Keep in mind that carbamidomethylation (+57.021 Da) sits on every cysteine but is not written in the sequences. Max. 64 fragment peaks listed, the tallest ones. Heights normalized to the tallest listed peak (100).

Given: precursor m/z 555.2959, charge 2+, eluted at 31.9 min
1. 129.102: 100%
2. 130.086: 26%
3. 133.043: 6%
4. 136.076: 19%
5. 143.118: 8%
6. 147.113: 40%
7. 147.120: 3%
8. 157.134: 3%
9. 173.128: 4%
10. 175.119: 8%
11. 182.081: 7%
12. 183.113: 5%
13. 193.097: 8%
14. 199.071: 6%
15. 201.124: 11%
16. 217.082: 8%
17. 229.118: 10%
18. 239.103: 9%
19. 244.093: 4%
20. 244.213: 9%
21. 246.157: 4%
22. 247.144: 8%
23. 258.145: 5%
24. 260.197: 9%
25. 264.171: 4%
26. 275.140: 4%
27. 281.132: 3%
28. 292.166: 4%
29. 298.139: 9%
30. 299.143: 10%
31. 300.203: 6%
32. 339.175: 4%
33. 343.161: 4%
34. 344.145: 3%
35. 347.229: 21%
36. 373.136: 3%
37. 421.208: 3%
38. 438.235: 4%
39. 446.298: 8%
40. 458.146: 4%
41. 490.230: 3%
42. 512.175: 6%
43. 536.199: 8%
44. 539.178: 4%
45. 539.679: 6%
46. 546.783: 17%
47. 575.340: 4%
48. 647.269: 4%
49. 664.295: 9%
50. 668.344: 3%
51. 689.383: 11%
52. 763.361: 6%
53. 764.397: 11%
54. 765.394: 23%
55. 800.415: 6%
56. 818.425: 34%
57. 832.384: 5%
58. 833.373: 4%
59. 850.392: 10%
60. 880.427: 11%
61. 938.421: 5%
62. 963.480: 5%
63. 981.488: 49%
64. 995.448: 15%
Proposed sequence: KYENEVSLK [firm]
Modifications: none
Intensity explained: 67%
Backbone bonds with an ion: 8 of 8
Protein: DH domain-containing protein (EHI_158230, C4M2E2)
Position in protein: 599-607
Taxon: Entamoeba histolytica
Observed mass: 1108.577 Da
Annotation:
1. 129.102: 100% = y1-H2O
2. 130.086: 26% = y1-NH3
3. 133.043: 6% = none
4. 136.076: 19% = immonium Y
5. 143.118: 8% = none
6. 147.113: 40% = y1
7. 147.120: 3% = none
8. 157.134: 3% = none
9. 173.128: 4% = SL-CO internal
10. 175.119: 8% = none
11. 182.081: 7% = none
12. 183.113: 5% = SL-H2O internal
13. 193.097: 8% = none
14. 199.071: 6% = none
15. 201.124: 11% = SL internal
16. 217.082: 8% = none
17. 229.118: 10% = EV internal
18. 239.103: 9% = none
19. 244.093: 4% = EN internal
20. 244.213: 9% = none
21. 246.157: 4% = none
22. 247.144: 8% = none
23. 258.145: 5% = none
24. 260.197: 9% = y2
25. 264.171: 4% = a2
26. 275.140: 4% = b2-NH3
27. 281.132: 3% = none
28. 292.166: 4% = b2
29. 298.139: 9% = none
30. 299.143: 10% = none
31. 300.203: 6% = none
32. 339.175: 4% = none
33. 343.161: 4% = NEV internal
34. 344.145: 3% = none
35. 347.229: 21% = y3
36. 373.136: 3% = ENE internal
37. 421.208: 3% = b3
38. 438.235: 4% = none
39. 446.298: 8% = y4
40. 458.146: 4% = none
41. 490.230: 3% = none
42. 512.175: 6% = none
43. 536.199: 8% = YENE internal
44. 539.178: 4% = none
45. 539.679: 6% = none
46. 546.783: 17% = precursor-NH3²⁺
47. 575.340: 4% = y5
48. 647.269: 4% = b5-NH3
49. 664.295: 9% = b5
50. 668.344: 3% = none
51. 689.383: 11% = y6
52. 763.361: 6% = b6
53. 764.397: 11% = none
54. 765.394: 23% = none
55. 800.415: 6% = y7-H2O
56. 818.425: 34% = y7
57. 832.384: 5% = b7-H2O
58. 833.373: 4% = b7-NH3
59. 850.392: 10% = b7
60. 880.427: 11% = none
61. 938.421: 5% = none
62. 963.480: 5% = b8
63. 981.488: 49% = y8
64. 995.448: 15% = none

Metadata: The sample material stems from Entamoeba histolytica HM-1:IMSS. Conditions of this sample: strain: HM-1:IMSS; material: trophozoites; genotype: HA-EhRacM overexpression; treatment: DSP crosslinking; medium: BIS medium; extract: anti-HA co-immunoprecipitation eluate. Proteolytic enzyme: trypsin. Measured on Orbitrap Fusion Lumos.